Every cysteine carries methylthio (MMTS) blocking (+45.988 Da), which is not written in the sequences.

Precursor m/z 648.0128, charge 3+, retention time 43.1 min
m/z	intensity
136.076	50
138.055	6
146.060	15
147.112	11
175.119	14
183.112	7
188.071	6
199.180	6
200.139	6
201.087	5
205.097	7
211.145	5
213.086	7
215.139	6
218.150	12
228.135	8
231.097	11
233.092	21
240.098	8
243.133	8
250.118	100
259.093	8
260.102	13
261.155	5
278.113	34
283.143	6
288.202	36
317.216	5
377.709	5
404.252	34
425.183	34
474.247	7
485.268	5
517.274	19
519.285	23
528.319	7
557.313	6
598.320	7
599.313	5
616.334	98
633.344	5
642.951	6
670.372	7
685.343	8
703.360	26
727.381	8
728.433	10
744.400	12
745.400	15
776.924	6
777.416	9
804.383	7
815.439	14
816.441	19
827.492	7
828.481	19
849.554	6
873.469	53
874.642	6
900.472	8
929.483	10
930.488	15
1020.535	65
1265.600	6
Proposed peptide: VKEAEITELNAQVNDLR
Reliability: confident
Modifications: none
Theoretical neutral mass: 1941.0167 Da
Precursor error: -0.1 ppm
Precursor neutral mass: 1941.017 Da
Order not fixed by the main ion series: V1-I6, T7-E8, N14-D15
Marked peaks:
175.12  y1
288.20  y2
517.27  y4
616.33  y5
744.40  y6
815.44  y7
929.48  y8
670.37  b6
900.47  b8
598.32  y5-H2O
599.31  y5-NH3
727.38  y6-NH3
211.15  b2-NH3
377.71  b7-NH3^2

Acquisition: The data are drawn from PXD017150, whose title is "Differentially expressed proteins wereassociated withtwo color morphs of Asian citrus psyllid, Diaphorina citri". organism=Diaphorina citri. The digesting enzyme was trypsin. Instrument used: Q Exactive.